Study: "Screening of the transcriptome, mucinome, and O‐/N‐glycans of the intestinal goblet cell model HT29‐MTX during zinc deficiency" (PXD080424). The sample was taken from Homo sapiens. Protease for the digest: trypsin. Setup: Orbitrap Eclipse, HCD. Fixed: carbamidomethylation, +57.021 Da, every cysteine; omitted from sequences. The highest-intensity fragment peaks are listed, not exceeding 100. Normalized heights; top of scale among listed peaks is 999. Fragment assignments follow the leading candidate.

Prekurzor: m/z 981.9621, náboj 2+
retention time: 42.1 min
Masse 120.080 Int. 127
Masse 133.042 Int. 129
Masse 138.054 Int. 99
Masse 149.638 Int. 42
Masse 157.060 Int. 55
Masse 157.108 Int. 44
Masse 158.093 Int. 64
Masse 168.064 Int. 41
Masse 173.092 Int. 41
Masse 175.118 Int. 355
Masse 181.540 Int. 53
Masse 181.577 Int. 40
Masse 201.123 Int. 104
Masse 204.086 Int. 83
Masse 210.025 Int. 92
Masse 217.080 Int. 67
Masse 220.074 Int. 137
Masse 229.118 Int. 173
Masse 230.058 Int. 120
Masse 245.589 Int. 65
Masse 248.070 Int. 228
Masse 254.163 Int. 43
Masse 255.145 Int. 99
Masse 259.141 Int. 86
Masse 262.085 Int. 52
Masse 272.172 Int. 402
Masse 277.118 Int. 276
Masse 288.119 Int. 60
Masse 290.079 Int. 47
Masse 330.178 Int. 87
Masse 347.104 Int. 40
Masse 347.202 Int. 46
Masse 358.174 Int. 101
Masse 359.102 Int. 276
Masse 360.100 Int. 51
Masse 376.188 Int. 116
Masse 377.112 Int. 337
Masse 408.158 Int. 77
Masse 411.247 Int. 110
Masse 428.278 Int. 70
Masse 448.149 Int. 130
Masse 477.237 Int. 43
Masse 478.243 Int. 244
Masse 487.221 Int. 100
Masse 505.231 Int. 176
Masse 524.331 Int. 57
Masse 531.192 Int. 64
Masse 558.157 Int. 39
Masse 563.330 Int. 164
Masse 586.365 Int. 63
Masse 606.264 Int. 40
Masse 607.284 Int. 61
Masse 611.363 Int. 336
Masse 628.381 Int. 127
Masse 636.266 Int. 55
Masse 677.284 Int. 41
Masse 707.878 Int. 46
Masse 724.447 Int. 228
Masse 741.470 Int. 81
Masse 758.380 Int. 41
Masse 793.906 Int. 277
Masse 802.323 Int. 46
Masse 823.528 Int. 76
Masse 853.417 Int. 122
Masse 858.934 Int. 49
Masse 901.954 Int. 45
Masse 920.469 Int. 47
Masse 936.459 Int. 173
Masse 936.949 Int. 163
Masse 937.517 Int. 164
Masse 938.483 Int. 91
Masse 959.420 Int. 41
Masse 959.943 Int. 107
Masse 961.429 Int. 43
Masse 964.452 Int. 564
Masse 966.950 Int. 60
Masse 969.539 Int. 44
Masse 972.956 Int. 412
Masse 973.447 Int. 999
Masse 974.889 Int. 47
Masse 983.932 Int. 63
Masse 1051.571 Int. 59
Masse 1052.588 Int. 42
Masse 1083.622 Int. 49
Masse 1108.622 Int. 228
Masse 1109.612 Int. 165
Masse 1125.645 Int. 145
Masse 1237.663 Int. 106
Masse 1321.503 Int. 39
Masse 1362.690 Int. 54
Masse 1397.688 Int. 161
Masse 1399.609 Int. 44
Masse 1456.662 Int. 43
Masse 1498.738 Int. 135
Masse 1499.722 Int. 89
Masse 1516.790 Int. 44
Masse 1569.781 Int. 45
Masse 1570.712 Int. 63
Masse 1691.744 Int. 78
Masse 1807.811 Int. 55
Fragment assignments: 175.118 y(1); 272.172 y(2); 428.278 y(3); 628.381 y(5); 741.470 y(6); 1125.645 y(10); 563.330 y(10)(2+); 758.380 y(13)(2+); 793.906 y(14)(2+); 901.954 y(16)(2+); 248.070 b(2); 377.112 b(3); 448.149 b(4); 1691.744 b(15); 157.108 y(1)-18; 158.093 y(1)-17; 254.163 y(2)-18; 255.145 y(2)-17; 411.247 y(3)-17; 524.331 y(4)-17; 611.363 y(5)-17; 724.447 y(6)-17; 1108.622 y(10)-17; 1237.663 y(11)-17; 1397.688 y(12)-17; 1498.738 y(13)-17; 1569.781 y(14)-17; 230.058 b(2)-18; 359.102 b(3)-18; 531.192 b(5)-18; 133.042 a(1); 220.074 a(2); 972.956 p-18(2+); 973.447 p-17(2+); 173.092 int. AT; 201.123 int. IS; 217.080 int. SE; 262.085 int. TC; 288.119 int. SEA; 290.079 int. CE; 347.104 int. CEG
Best match: CSEATCEGNNVISLRPR
Posterior probability: 99%
Calculated mass: 1961.9047 Da | Error: +2.5 ppm | Explained intensity: 56% | Cleavages seen: 10 of 16 | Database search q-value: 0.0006 | Protein match: Mucin-5AC (MUC5AC, P98088) | Observed mass: 1961.910 Da | Peptide ends: one end was not made by the enzyme